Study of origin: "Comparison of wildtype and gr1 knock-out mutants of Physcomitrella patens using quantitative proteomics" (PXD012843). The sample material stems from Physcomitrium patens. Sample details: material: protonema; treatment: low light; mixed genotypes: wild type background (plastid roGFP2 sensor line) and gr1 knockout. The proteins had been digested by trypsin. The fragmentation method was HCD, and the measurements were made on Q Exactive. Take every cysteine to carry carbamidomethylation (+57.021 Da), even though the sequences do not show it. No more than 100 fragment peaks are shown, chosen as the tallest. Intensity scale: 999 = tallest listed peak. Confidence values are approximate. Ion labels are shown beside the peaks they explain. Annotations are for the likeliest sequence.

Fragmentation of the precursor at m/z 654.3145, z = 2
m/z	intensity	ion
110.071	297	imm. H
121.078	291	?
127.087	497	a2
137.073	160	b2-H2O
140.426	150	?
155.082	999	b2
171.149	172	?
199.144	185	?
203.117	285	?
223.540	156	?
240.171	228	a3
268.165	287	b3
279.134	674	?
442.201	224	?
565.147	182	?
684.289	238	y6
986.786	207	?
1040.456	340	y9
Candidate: GPLENLNDHLAD
Match confidence: moderate, 65%
Lower-ranked matches: n/a
Precursor neutral mass: 1306.614 Da